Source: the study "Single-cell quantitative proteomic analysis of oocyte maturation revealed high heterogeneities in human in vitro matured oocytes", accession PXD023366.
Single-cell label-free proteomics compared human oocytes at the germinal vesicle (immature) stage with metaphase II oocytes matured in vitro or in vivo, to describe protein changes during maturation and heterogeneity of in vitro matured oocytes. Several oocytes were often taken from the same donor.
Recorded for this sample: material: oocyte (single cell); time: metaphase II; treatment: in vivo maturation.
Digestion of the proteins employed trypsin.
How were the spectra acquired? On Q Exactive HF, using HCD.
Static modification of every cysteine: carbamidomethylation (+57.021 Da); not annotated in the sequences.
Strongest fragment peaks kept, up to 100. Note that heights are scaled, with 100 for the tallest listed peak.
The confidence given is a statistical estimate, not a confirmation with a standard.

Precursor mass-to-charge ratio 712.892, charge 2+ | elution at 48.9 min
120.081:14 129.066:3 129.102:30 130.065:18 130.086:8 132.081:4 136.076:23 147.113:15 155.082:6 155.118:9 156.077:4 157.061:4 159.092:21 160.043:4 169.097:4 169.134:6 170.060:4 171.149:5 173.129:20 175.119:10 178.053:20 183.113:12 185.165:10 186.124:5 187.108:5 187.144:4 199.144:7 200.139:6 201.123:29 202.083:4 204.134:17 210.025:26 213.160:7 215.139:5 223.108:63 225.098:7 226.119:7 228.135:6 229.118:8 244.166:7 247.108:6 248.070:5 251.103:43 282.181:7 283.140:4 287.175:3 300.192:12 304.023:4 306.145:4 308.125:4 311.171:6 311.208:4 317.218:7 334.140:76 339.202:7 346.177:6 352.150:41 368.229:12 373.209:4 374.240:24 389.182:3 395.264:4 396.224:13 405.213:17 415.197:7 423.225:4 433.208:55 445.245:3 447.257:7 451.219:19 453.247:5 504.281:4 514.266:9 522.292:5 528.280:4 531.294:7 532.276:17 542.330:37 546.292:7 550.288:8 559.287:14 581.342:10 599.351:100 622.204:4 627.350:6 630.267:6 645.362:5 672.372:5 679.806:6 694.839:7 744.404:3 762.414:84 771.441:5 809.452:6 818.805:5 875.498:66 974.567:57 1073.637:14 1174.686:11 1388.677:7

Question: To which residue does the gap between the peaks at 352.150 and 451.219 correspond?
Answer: Subtraction gives 99.069, which matches the residue mass of valine (V) (99.068).

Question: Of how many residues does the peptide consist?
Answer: The peptide has 14 residues.

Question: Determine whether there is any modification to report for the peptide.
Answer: No.

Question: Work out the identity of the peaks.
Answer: 599.351 is y7, 762.414 is y8, 334.140 is b3-H2O, 875.498 is y9, 223.108 is a2, 974.567 is y10, 433.208 is b4-H2O, 251.103 is b2, 352.150 is b3, 542.330 is y6, 129.102 is y1-H2O, 201.123 is int(TV), 374.240 is y4, 136.076 is Y immonium, 173.129 is int(TV-CO), 451.219 is b4, 204.134 is y2, 532.276 is b5-H2O, 147.113 is y1, 1073.637 is y11, 396.224 is int(PAGLG), 183.113 is int(TV-H2O), 300.192 is y3-NH3, 1174.686 is y12, 185.165 is int(VL-CO), 130.086 is y1-NH3, 550.288 is b5, 213.160 is int(VL), 226.119 is int(GPA), 199.144 is int(VV), 339.202 is int(PAGL), 317.218 is y3, 155.082 is int(GP), 228.135 is int(GLG), 171.149 is int(VV-CO), 522.292 is a5, 645.362 is b6-H2O, 186.124 is y2-H2O, 187.108 is y2-NH3, 423.225 is a4, 283.140 is int(GPAG), 169.097 is int(PA), 389.182 is int(YGPA), 129.066 is int(AG)

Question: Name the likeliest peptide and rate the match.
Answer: {"SYTVVLYGPAGLGK": "99%"}

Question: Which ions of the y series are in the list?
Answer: y1, y2, y3, y4, y6, y7, y8, y9, y10, y11 and y12.

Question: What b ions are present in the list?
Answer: b2, b3, b4 and b5.

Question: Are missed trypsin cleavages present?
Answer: Missed cleavages: none.